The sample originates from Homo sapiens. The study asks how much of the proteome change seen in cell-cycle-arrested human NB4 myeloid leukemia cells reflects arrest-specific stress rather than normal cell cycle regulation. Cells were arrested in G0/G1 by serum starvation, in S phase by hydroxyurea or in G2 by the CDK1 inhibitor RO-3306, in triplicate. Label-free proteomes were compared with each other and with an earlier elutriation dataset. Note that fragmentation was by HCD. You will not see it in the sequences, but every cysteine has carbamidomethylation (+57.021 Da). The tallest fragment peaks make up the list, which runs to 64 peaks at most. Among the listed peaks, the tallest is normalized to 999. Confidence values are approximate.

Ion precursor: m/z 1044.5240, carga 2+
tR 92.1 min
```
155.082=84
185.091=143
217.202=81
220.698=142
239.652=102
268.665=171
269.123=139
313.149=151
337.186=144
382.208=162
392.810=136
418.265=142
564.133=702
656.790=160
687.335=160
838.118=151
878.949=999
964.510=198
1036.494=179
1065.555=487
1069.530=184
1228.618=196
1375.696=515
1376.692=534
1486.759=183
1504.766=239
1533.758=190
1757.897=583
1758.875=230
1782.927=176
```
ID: TTQPGVQFYTGNFLDGTLK isolated at M+1 (90%)
Mods: none | Chemical formula: C95H143N23O30 | Theoretical neutral mass: 2086.0371 Da | Share of listed intensity explained: 46% | Protein's organism: Homo sapiens | Observed mass: 2087.033 Da (M+1 peak) | Residues the ladder does not order: T1-Q3, P4-Q7, G11-D15, G16-K19
Ions assigned:
mz,ion
418.265,y4
964.510,y9
1065.555,y10
1228.618,y11
1375.696,y12
878.949,y16(2+)
185.091,b2-H2O
313.149,b3-H2O
382.208,internal QPGV
1376.692,y12+i